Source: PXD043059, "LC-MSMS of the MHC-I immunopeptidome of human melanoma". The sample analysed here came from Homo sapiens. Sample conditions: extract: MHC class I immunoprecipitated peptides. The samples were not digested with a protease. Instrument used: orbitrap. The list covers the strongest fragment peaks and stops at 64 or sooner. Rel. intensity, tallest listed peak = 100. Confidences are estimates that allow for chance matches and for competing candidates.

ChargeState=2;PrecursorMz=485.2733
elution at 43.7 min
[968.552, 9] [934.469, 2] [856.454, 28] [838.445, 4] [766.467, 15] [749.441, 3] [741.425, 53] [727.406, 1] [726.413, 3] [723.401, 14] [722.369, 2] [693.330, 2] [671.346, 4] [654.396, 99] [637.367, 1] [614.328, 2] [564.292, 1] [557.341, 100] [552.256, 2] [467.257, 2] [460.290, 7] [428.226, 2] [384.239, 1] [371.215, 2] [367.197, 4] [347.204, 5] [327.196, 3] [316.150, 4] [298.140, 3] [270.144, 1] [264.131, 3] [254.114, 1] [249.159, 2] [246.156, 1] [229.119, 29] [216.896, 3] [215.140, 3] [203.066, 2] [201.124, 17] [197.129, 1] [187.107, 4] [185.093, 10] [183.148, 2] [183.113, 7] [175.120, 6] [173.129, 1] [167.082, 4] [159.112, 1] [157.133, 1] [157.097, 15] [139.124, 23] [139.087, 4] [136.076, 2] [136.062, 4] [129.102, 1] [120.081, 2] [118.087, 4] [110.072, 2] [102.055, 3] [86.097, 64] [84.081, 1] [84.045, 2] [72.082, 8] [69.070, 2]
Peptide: IDSPPITAR
Assignment confidence: 99%
Mods: none | Molecular formula: C42H72N12O14 | Theoretical neutral mass: 968.5291 Da | Explained intensity: 74% | Cleavages seen: 8 of 8 | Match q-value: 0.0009 | Residues whose order the peaks leave open: none
Identified fragments:
imm. L/I: 86.097
int. SP-CO: 157.097
int. SP-H2O: 167.082
y1: 175.120
int. SP: 185.093
int. IT-H2O: 197.129
a2: 201.124
int. DS: 203.066
int. IT: 215.140
b2: 229.119
y2: 246.156
b3-H2O: 298.140
b3: 316.150
y3: 347.204
y7^2: 371.215
y4: 460.290
y5: 557.341
y6-NH3: 637.367
y6: 654.396
y7: 741.425
y8-H2O: 838.445
y8: 856.454